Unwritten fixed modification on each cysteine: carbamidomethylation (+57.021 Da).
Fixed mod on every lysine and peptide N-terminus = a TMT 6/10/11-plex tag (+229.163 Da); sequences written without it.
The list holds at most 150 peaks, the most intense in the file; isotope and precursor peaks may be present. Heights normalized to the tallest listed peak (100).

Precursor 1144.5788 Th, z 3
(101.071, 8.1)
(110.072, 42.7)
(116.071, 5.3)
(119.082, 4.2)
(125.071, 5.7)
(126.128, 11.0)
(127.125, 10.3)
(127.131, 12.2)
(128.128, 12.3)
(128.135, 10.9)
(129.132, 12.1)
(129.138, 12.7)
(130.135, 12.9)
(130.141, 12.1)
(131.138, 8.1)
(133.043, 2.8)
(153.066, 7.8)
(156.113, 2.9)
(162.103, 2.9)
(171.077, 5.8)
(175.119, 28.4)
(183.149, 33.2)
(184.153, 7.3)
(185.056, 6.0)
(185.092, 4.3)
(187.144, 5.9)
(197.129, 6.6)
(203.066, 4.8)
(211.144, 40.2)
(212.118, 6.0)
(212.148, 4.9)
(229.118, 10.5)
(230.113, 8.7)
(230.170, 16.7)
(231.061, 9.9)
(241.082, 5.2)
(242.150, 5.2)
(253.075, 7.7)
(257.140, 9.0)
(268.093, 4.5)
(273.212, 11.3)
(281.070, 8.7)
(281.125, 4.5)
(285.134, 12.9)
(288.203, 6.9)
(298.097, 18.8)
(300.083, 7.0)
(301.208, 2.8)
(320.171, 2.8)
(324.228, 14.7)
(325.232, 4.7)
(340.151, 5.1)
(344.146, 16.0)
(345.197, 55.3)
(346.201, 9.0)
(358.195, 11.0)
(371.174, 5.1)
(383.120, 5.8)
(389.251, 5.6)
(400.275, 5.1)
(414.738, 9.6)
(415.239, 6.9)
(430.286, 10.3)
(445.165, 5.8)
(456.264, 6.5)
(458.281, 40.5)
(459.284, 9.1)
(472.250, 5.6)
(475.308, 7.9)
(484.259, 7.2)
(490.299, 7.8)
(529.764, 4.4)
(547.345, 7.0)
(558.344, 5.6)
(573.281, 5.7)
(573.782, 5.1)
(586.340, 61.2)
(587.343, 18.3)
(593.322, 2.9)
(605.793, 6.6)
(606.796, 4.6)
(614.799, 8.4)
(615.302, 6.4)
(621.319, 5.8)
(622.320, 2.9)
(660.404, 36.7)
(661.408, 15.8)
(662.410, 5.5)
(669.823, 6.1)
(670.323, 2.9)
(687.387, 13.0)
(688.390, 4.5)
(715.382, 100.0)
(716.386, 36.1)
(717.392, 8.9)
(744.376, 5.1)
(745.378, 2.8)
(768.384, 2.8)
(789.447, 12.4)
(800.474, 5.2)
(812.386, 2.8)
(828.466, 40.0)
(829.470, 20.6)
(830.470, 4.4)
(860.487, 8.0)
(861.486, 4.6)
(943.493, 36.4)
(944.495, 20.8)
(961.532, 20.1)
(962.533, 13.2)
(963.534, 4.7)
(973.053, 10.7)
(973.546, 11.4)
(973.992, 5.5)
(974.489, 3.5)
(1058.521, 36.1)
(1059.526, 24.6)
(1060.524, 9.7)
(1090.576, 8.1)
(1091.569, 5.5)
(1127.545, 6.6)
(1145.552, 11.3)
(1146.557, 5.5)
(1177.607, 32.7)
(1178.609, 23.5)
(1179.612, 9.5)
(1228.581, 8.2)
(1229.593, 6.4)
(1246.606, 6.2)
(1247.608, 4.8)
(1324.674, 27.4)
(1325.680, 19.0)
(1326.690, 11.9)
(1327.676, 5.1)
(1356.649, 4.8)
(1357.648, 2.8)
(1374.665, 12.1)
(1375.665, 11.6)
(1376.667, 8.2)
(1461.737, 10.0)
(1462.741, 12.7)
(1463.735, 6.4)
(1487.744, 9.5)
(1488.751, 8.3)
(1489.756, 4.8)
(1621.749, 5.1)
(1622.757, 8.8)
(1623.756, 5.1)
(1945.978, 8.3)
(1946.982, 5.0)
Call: DLQELDDSTQLPLLCHFSETAEGLTTIR
Match confidence: 99%
Competing matches: none found
Formula: C145[13C]4H240N37[15N]O52S; Monoisotopic mass: 3430.7129 Da; Precursor error: +0.5 ppm; Protein match: ATP-binding cassette sub-family C member 9 (Abcc9, P70170); Location: 1156-1183; Organism: Mus musculus; Observed mass: 3430.715 Da; Order not fixed by the main ion series: S8-T9, P12-C15, G23-L24
Explained peaks:
  715.382 b4+
  586.340 b3+
  345.197 b1+
  110.072 Imm-H
  458.281 b2+
  211.144 internal LP
  828.466 b5+
  660.404 y6+
  943.493 b6+
  716.386 b4+ iso1
  1058.521 b7+
  183.149 internal LP-CO
  1177.607 y11+
  175.119 y1+
  1324.674 y12+
  1059.526 b7+ iso1
  1178.609 y11+ iso1
  944.495 b6+ iso1
  829.470 b5+ iso1
  961.532 y9+
  1325.680 y12+ iso1
  298.097 internal CH
  587.343 b3+ iso1
  230.170 cleaved tag
  344.146 internal LDD
  661.408 y6+ iso1
  324.228 internal LPL
  962.533 y9+ iso1
  687.387 a4+
  130.135 reporter ion
  285.134 internal HF
  129.138 reporter ion
  1462.741 y13+ iso1
  789.447 y7+
  128.128 reporter ion
  127.131 reporter ion
  130.141 reporter ion
  129.132 reporter ion
  1374.665 b10+
  1326.690 y12+ iso2
  1375.665 b10+ iso1
  126.128 reporter ion
  128.135 reporter ion
  229.118 internal LD
  127.125 reporter ion
  430.286 a2+
  1461.737 y13+
  231.061 internal DD
  1060.524 b7+ iso2
  1487.744 b11+
  1179.612 y11+ iso2
  459.284 b2+ iso1
  257.140 internal HF-CO
  346.201 b1+ iso1
  717.392 b4+ iso2
  230.113 internal TQ
  1488.751 b11+ iso1
  1228.581 b9-H2O+
  1376.667 b10+ iso2
  101.071 Imm-Q
  131.138 reporter ion
  1090.576 y10+
  860.487 y8+
  490.299 y4+
  184.153 internal LP-CO iso1
  484.259 internal PLLC
  288.203 y2+
  1127.545 b8-H2O+
  1463.735 y13+ iso2
  1229.593 b9-H2O+ iso1
  1246.606 b9+
  185.056 internal DS-H2O
  445.165 internal CHF
  621.319 internal PLLCH
  389.251 y3+
  558.344 a3+
  662.410 y6+ iso2
  242.150 internal LQ
  800.474 a5+
  212.148 internal LP iso1
  203.066 internal DS
  1356.649 b10-H2O+
  1489.756 b11+ iso2
  1247.608 b9+ iso1
  963.534 y9+ iso2
  325.232 internal LPL iso1
  861.486 y8+ iso1
  688.390 a4+ iso1
  830.470 b5+ iso2
  622.320 internal PLLCH iso1
  133.043 Imm-C(cam)
  768.384 internal PLLCHF
  1357.648 b10-H2O+ iso1

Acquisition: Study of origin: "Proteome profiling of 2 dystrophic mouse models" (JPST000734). The origin of the sample is Mus musculus. Sample conditions: strain: C57BL/6 background; material: tibialis anterior muscle; health: mixed: healthy and Duchenne muscular dystrophy models; time: 80 weeks of age; multiplexed genotypes: wild type, mdx, mdx52 (3 mice each); fraction: IEF fraction 14. Protease: trypsin. Fragmentation: HCD; instrument: Q Exactive.